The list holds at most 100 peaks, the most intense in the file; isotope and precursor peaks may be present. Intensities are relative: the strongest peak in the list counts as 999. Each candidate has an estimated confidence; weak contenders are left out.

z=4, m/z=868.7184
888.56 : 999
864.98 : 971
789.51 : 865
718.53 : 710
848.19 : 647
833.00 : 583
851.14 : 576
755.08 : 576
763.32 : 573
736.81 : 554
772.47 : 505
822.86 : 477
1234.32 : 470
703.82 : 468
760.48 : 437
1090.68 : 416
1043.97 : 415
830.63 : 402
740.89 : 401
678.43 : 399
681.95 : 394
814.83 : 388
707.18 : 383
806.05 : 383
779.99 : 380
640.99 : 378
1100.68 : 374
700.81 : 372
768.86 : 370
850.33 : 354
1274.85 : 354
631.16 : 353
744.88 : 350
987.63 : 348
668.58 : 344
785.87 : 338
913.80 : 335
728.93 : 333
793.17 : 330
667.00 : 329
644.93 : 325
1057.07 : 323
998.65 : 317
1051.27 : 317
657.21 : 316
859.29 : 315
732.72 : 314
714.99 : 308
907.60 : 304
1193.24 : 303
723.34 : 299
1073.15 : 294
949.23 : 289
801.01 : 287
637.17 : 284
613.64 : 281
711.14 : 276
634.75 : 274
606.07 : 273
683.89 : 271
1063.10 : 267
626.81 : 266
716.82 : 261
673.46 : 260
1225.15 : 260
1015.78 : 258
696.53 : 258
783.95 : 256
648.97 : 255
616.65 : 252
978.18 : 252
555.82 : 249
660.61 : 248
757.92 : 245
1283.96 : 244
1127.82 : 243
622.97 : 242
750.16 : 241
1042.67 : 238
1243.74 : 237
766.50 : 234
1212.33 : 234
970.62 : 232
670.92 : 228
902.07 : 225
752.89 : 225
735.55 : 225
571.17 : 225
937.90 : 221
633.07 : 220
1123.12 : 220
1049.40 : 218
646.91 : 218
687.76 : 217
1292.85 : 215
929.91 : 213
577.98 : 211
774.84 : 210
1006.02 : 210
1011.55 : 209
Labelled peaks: y9 888.56; y8 789.51; y7 718.53; y13 1274.85; y10 987.63; y10-NH3 970.62; b25++ 1292.85
Assignment: EGVVQSVTSVAEKTKEQANLVGETVVASVNTVAK (confidence 90%)
Molecular formula: C148H255N41O54
Cleavages seen: 5 of 33
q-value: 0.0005
Source protein: Gamma-synuclein (SNCG, A0A6J0ULM1)
Location: 46-79
Neutral mass: 3470.844 Da

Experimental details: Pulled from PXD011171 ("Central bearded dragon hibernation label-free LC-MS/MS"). The sample comes from Pogona vitticeps. Proteolytic enzyme: trypsin. Instrument | Orbitrap Fusion Lumos. Low-resolution MS/MS; allow 0.5 m/z on fragment masses.